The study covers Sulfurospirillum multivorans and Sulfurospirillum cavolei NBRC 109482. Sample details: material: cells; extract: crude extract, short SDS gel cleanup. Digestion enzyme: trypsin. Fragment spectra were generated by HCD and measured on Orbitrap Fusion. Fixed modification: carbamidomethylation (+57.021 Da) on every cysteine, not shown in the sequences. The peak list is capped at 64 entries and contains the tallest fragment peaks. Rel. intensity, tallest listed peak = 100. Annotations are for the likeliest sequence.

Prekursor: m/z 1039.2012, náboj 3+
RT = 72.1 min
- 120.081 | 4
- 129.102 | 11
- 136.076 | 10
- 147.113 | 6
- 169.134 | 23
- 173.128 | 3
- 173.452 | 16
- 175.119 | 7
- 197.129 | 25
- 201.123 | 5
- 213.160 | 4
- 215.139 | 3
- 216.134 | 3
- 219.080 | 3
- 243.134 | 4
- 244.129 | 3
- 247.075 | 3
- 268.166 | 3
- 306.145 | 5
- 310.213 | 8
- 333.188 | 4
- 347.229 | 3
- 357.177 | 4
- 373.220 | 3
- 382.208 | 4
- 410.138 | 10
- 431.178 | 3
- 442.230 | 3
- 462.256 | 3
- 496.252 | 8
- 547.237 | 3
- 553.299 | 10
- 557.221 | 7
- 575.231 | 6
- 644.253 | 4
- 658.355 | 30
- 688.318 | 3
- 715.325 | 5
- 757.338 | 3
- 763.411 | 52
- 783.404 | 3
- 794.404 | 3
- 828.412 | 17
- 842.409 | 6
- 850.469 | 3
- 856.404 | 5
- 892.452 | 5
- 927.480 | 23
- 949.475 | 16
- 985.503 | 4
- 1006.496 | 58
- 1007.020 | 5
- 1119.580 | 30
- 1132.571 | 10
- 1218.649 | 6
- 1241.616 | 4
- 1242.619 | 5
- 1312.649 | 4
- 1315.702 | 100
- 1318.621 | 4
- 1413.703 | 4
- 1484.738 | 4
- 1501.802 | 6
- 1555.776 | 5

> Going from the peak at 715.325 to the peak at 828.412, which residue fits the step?
The step is 113.087; leucine or isoleucine (L/I) has residue mass 113.084 and matches it.

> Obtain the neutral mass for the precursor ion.
From (m/z − 1.00728) × 3 we get 3114.582 Da.

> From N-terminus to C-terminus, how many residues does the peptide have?
The peptide has 30 residues.

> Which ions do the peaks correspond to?
136.076  immonium Y
169.134  int VP-CO
173.128  int LS-CO
175.119  y1+
197.129  int VP
201.123  int LS
213.160  int IV
215.139  a2+
216.134  int DK-CO
243.134  b2+
244.129  int DK
268.166  int PGI
310.213  int PVL
333.188  y3+
357.177  int LGGE
382.208  y7++
431.178  int LSDD
442.230  int NDIV
496.252  y4+
553.299  int PVLGGE
658.355  y13++
715.325  b6+
763.411  y7+
828.412  b7+
842.409  b16-H2O++
892.452  y8+
927.480  b8+
949.475  y9+
1006.496  y10+
1119.580  y11+
1218.649  y12+
1242.619  b11+
1315.702  y13+
1501.802  y15+

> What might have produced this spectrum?
LEDKNDIVLSDDSGISVPVLGGEPGIYSAR
Posterior probability: 0.99
Other contenders: -

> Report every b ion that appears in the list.
b2, b6, b7, b8 and b11.

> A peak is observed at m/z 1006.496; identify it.
For m/z 1006.496, the assignment is y10+: the last 10 residues (GGEPGIYSAR), charge 1+.